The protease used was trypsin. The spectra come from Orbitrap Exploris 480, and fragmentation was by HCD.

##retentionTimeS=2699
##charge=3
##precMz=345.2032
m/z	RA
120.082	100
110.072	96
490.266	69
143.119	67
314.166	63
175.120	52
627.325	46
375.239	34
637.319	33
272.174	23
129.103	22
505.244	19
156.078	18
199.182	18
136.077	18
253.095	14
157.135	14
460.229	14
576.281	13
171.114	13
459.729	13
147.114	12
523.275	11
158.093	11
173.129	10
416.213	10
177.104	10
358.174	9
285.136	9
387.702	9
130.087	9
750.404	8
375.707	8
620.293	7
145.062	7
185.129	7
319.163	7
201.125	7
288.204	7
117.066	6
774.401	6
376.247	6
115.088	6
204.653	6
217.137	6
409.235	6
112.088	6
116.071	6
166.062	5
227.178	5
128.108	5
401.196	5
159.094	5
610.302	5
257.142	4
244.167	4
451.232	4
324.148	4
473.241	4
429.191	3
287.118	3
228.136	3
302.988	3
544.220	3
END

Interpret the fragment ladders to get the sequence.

The precursor, m/z 345.2032 with charge state 3+, has neutral mass 1032.588 Da.

From a start of water plus a proton (19.018), the y ions read from the C-terminal end:
y1 175.120: +156.102 = R
y2 272.174: +97.054 = P
y3 409.235: +137.061 = H
y4 523.275: +114.040 = N
y5 637.319: +114.044 = N
y6 750.404: +113.085 = L/I
Last y ion to whole peptide (MH+): 283.19 = a gap (residues unknown)

That gives <gap 283.19>LNNHPR; these steps do not settle the rest. Each L may be isoleucine.

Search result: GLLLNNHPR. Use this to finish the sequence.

- GLL: calculated 283.190, observed 283.19
Total: 1032.583 Da calculated, 1032.588 Da from the precursor.

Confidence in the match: firm
Peak labels: y1 175.120; y2 272.174; y3 409.235; y4 523.275; y5 637.319; y5^2+ 319.163; y6 750.404; y6^2+ 375.707; b2 171.114; y1-NH3 158.093; y5-NH3 620.293; a2 143.119; Imm-H 110.072; Imm-R-NH3 112.088